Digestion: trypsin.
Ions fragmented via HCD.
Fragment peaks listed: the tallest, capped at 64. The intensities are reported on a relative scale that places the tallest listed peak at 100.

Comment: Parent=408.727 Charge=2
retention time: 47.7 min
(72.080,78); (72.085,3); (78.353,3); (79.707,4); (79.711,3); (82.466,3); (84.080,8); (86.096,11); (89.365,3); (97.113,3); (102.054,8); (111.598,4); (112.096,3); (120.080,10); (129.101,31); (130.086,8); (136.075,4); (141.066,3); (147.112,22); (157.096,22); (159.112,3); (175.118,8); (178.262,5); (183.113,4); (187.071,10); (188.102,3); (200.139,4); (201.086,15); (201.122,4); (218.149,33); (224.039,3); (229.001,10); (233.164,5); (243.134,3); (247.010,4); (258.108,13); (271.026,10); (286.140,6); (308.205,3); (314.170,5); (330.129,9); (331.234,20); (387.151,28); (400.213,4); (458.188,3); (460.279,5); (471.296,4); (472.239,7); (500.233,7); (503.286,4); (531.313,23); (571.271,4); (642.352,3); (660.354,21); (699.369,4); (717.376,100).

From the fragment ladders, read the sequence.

The neutral mass calculated from the precursor m/z 408.727 and charge 2+ is 815.439 Da.

Stepping through the y ions from the C-terminus, beginning from water plus a proton (19.018):
y1 147.112: +128.094 = K
y2 218.149: +71.037 = A
y3 331.234: +113.085 = L/I
y4 460.279: +129.045 = E
y5 531.313: +71.034 = A
y6 660.354: +129.041 = E
y7 717.376: +57.022 = G
Beyond the last y ion, up to the whole peptide (MH+): 99.07 = V

b ladder (N-terminus first), start = proton (1.007):
b(n) 157.096: +156.089 = possibly R, or G + V (order not shown)
b(n) 286.140: +129.044 = E

The spectrum is assigned to VGEAEIAK, calculated mass 815.439 Da. These steps cannot tell L from I.

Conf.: 99%
Interpreted peaks:
147.112 → y1
218.149 → y2
331.234 → y3
460.279 → y4
531.313 → y5
660.354 → y6
717.376 → y7
157.096 → b2
286.140 → b3
130.086 → y1-NH3
200.139 → y2-H2O
201.122 → y2-NH3
699.369 → y7-H2O
129.101 → a2
400.213 → p-NH3²⁺
187.071 → GE internal
201.086 → EA internal
243.134 → EI internal
258.108 → GEA internal
314.170 → AEI internal
330.129 → EAE internal
387.151 → GEAE internal
72.080 → imm(V)
84.080 → imm(K-NH3)
86.096 → imm(L/I)
102.054 → imm(E)